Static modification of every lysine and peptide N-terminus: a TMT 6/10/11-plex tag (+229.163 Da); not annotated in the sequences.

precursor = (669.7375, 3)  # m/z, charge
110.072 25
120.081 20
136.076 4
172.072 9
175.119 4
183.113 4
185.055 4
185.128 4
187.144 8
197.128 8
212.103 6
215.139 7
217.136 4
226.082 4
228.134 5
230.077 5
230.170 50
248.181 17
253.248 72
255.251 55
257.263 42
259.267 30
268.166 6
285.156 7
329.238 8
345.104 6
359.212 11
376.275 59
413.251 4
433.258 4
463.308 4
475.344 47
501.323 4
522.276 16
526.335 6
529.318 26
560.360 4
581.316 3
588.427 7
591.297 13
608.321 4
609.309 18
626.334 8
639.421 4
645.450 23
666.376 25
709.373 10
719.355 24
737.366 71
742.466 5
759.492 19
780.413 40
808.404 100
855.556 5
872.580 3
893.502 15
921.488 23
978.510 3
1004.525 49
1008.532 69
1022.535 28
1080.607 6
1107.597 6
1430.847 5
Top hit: EYSQALTLLNGLVK (0.99)
Modifications: only the fixed ones
Elemental formula: C86[13C]8H157N19[15N]2O26
Error: +4.4 ppm
Cleavages seen: 13 of 13
From protein: 26S proteasome regulatory subunit rpn6 (KIW84_060937, A0A9D4W111)
Location: 189-202
Organism: Pisum sativum
Residues the ladder does not order: none
Identified fragments: immonium Y (136.076); internal NG (172.072); internal AL (185.128); internal LT-CO (187.144); internal LT-H2O (197.128); internal LT (215.139); internal LN (228.134); tag ion (230.170); internal LNG (285.156); b1+ (359.212); y1+ (376.275); y2+ (475.344); b2+ (522.276); a3+ (581.316); y3+ (588.427); b3-H2O+ (591.297); b3+ (609.309); y4+ (645.450); a4+ (709.373); b4-H2O+ (719.355); b4+ (737.366); y5-NH3+ (742.466); y5+ (759.492); a5+ (780.413); b5+ (808.404); y6-NH3+ (855.556); y6+ (872.580); b6+ (921.488); b7-H2O+ (1004.525); b7+ (1022.535)

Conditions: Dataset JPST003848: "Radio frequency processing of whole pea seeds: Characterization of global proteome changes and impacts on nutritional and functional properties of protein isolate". The sample analysed here came from Lathyrus oleraceus subsp. oleraceus. Experimental condition: material: seed protein isolate. Digestion of the proteins employed trypsin. Spectra were acquired on Q Exactive.